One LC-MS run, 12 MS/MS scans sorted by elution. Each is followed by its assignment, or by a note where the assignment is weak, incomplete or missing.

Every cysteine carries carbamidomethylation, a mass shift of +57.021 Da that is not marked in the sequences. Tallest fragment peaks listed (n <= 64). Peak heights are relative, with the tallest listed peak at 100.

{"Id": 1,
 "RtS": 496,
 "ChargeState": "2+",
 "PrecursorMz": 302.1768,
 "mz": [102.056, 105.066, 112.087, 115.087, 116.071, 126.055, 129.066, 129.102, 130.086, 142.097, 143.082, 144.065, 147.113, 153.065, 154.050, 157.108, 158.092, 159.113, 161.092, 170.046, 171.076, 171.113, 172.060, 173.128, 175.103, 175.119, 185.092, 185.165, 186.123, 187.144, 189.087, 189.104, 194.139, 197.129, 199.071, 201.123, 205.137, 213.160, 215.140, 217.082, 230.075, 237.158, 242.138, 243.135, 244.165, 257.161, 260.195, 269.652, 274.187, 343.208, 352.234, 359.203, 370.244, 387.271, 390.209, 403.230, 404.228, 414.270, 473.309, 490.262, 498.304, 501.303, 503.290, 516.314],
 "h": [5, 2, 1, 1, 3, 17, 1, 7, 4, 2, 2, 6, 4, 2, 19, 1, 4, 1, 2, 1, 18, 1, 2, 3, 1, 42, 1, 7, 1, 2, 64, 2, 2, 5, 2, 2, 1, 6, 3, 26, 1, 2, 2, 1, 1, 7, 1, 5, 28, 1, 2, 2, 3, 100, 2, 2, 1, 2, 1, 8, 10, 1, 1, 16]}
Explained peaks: no assignments
Possible identities: no confident match

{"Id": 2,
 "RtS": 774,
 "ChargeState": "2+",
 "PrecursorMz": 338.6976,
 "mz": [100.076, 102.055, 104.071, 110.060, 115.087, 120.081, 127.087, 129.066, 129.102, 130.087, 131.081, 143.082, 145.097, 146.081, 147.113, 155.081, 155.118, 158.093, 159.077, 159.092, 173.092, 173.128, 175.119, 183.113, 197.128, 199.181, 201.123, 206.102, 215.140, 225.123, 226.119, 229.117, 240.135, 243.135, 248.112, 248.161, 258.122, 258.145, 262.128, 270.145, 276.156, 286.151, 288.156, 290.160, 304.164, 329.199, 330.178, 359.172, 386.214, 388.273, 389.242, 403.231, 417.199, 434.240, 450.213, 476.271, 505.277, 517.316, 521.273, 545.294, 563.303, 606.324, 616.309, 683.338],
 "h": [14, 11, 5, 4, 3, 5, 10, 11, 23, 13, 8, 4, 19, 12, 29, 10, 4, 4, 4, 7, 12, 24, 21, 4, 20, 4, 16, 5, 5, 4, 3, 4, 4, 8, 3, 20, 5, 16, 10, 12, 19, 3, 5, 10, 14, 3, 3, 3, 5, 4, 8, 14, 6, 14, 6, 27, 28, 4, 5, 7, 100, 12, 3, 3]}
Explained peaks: no assignments
Possible identities: no reliable match

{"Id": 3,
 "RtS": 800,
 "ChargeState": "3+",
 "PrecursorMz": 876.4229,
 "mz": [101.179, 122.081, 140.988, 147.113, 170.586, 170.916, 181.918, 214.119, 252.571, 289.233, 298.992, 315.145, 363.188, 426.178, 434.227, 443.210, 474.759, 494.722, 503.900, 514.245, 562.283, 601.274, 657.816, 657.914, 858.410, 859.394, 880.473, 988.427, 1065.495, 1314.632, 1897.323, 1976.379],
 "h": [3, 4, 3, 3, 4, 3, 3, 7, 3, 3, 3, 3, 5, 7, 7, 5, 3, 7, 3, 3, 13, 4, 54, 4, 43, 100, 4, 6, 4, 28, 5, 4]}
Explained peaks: no assignments
Possible identities: no reliable match

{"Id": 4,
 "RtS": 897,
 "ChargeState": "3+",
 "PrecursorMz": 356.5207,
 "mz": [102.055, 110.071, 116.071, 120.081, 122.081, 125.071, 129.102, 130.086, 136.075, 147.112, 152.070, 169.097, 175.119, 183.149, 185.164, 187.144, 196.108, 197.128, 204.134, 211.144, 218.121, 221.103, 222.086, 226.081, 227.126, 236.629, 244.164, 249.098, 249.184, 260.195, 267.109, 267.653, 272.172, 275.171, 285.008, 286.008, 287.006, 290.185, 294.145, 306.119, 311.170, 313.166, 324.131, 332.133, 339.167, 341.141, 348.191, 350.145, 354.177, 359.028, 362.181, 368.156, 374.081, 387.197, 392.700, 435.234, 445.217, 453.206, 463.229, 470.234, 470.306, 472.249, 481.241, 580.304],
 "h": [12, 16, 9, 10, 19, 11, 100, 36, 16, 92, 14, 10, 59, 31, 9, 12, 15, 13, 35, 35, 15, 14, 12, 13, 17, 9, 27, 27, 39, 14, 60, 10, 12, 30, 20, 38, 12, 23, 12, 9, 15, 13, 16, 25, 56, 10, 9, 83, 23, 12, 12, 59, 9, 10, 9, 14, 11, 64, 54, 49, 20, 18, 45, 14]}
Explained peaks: no assignments
Possible identities: unknown

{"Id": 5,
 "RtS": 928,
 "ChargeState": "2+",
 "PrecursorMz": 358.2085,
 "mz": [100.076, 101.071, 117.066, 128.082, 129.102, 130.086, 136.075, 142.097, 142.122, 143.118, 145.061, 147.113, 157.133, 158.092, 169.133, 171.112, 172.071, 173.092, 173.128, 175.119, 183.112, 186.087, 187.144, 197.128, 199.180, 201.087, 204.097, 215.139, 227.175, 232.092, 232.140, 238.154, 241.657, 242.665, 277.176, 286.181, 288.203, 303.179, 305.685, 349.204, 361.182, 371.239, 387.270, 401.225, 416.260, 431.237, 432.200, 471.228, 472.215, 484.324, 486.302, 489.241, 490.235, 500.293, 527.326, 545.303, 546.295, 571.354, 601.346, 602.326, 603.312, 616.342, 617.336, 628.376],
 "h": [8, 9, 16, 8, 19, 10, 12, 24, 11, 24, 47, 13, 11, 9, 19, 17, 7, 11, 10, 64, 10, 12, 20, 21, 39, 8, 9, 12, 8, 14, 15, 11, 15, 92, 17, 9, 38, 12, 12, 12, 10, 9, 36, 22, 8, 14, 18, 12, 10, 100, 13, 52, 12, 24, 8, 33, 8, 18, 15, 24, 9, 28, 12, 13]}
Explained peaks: 175.119 y1 +R | 288.203 y2 +I | 387.270 y3 +V | 484.324 y4 +P | 242.665 y4^2 | 571.354 y5 +S | 286.181 y5^2 | 628.376 y6 +G | 145.061 b2 +SG | 232.092 b3 +S | 158.092 y1-NH3 | 277.176 y5-H2O^2 | 305.685 y6-H2O^2 | 117.066 a2 | 204.097 a3 | 349.204 precursor-H2O^2 | 169.133 internal PV-CO | 197.128 internal PV
Possible identities: {"SGSPVIR": 0.90}
Elemental formula: C30H54N10O10

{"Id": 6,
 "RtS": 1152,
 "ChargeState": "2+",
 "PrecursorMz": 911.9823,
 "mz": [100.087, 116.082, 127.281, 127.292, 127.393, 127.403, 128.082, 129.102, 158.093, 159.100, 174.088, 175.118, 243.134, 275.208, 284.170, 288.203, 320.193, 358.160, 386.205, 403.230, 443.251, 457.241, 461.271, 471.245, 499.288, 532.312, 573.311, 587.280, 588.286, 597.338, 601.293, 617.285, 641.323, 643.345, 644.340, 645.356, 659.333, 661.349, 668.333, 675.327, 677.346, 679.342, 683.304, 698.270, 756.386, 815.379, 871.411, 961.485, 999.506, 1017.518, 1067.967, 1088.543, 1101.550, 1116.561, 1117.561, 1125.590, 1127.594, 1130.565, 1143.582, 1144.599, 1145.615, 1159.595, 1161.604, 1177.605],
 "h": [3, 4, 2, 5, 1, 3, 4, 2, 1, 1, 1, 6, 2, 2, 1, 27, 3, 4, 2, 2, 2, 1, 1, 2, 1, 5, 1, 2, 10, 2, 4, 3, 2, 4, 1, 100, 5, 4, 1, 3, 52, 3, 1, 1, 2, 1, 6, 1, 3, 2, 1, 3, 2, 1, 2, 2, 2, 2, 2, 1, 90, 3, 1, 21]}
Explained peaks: no assignments
Possible identities: unidentified

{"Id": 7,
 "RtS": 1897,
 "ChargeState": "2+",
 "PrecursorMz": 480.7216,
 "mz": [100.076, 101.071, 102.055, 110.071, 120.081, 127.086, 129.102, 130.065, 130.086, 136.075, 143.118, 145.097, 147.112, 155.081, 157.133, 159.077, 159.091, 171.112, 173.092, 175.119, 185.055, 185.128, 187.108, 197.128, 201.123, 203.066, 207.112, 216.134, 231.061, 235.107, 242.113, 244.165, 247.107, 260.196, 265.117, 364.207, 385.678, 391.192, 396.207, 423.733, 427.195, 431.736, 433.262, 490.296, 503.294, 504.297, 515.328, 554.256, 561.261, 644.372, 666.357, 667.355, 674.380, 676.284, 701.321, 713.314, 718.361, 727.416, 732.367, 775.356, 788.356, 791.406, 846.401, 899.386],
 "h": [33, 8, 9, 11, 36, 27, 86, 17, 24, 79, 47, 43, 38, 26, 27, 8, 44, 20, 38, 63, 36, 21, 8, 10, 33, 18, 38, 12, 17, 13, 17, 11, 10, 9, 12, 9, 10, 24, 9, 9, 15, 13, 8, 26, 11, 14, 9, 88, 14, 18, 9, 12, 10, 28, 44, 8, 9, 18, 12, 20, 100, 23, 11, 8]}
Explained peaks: 175.119 y1 +R | 391.192 y3 +TD | 554.256 y4 +Y | 701.321 y5 +F | 788.356 y6 +S | 173.092 b2 +AT | 385.678 y6-H2O^2 | 155.081 b2-H2O | 242.113 b3-H2O | 145.097 a2 | 120.081 immonium F | 136.075 immonium Y
Possible identities: {"ATSFYTDR": 0.80, "other": 0.20}

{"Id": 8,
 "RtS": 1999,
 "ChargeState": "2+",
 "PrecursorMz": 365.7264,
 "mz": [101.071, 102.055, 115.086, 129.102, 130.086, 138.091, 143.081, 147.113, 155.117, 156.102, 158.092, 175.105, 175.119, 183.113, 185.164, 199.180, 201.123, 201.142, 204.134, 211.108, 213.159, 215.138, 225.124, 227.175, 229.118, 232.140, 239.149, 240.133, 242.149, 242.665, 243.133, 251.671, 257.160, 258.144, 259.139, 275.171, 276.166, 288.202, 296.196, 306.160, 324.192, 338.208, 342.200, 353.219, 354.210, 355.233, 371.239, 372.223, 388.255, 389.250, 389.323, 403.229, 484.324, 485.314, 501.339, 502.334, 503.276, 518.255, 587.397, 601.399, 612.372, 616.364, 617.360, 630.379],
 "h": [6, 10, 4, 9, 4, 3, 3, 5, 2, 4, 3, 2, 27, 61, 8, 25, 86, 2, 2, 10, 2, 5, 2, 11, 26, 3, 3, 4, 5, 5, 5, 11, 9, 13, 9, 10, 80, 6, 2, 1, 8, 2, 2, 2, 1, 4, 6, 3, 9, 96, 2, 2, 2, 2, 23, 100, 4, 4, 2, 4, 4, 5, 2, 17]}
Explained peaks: 147.113 y1 +K | 204.134 y2 +G | 389.250 y4 +GK | 502.334 y5 +L | 251.671 y5^2 | 617.360 y6 +D | 229.118 b2 +LD | 342.200 b3 +L | 129.102 y1-H2O | 130.086 y1-NH3 | 371.239 y4-H2O | 372.223 y4-NH3 | 211.108 b2-H2O | 324.192 b3-H2O | 201.123 a2
Possible identities: {"LDLGKGK": 0.65, "other": 0.35}

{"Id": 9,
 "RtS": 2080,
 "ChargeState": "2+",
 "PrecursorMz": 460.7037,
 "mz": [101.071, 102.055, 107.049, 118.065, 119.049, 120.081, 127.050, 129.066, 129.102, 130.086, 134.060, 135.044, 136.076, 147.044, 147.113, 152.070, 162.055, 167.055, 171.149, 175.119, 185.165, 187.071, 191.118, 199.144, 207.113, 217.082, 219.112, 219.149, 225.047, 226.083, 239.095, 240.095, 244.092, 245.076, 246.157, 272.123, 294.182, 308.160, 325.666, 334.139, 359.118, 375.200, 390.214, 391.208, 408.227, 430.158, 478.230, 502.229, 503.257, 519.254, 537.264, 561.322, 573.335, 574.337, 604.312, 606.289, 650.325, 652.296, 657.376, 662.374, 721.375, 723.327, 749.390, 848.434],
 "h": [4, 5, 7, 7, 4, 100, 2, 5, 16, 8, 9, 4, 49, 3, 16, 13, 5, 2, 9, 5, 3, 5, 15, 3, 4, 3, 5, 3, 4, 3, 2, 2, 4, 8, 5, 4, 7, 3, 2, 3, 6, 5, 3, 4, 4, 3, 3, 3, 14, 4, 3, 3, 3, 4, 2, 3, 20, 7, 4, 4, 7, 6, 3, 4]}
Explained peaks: no assignments
Possible identities: no reliable match
Part of the spectrum fits: GDVFQEAR [z=2] - 175.119 y1 | 246.157 y2 | 272.123 b3 | 375.200 y3 | 503.257 y4 | 650.325 y5 | 749.390 y6

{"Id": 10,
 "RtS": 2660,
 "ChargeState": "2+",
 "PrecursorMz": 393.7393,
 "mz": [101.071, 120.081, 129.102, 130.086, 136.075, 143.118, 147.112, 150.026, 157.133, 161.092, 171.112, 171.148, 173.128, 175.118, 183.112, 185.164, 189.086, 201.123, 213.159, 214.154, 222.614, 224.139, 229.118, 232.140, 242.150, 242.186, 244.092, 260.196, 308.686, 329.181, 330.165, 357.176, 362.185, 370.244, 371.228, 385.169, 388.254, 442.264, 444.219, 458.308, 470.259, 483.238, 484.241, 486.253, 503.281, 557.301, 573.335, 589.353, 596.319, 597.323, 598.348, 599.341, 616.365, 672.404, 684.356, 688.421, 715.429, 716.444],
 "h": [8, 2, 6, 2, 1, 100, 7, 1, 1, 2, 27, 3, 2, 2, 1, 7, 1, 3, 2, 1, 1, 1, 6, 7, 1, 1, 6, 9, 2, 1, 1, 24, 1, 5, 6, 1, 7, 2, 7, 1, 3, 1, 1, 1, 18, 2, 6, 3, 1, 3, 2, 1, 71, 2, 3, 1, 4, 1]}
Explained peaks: 147.112 y1 +K | 260.196 y2 +L | 388.254 y3 +Q | 503.281 y4 +D | 616.365 y5 +L | 308.686 y5^2 | 715.429 y6 +V | 171.112 b2 +AV | 129.102 y1-H2O | 130.086 y1-NH3 | 242.186 y2-H2O | 370.244 y3-H2O | 371.228 y3-NH3 | 486.253 y4-NH3 | 598.348 y5-H2O | 599.341 y5-NH3 | 143.118 a2 | 185.164 internal VL-CO | 201.123 internal LD-CO | 213.159 internal VL | 214.154 internal QL-CO | 229.118 internal LD | 242.150 internal QL | 244.092 internal DQ | 357.176 internal LDQ | 470.259 internal LDQL | 101.071 immonium Q
Possible identities: {"AVLDQLK": 0.95}
Elemental formula: C35H63N9O11

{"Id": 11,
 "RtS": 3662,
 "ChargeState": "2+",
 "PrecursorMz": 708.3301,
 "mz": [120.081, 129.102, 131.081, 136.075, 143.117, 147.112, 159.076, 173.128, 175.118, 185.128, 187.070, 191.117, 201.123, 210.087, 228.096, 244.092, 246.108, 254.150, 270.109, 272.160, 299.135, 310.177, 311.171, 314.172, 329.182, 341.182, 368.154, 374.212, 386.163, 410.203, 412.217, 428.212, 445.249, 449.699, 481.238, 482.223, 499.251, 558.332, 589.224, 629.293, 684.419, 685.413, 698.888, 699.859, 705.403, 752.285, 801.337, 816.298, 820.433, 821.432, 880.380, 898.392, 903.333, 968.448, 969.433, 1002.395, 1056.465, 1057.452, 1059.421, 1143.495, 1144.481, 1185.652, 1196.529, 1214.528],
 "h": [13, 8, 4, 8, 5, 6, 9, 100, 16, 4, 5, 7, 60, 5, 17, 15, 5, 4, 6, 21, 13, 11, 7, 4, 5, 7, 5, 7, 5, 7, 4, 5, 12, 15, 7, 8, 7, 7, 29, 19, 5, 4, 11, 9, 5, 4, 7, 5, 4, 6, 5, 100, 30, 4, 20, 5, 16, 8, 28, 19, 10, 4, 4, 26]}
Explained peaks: no assignments
Possible identities: no confident match

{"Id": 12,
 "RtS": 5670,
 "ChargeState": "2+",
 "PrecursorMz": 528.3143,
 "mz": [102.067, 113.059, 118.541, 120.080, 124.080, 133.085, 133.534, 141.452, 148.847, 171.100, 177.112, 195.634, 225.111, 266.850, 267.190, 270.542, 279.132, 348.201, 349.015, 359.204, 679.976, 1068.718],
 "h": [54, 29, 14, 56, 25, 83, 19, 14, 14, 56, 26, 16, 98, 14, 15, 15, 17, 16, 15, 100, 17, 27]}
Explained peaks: 359.204 y3 +PSR
Possible identities: {"TKSGPLIPSR": 0.30, "other": 0.70}

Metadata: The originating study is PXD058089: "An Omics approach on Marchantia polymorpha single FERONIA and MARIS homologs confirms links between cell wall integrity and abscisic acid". Material from Marchantia polymorpha was analysed. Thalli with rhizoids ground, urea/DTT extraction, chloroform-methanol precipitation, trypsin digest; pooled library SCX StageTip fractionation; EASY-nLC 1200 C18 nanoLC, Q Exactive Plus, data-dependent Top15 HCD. Conditions of this sample: run type: fraction series; material: thallus with rhizoids; pooled conditions: Tak-1, Tak-2, Mpfer-1, Mpmri-1; extract: strong cation exchange fractionation; fraction: SCX fraction 6. Protease used: trypsin. These are HCD spectra acquired on Q Exactive Plus.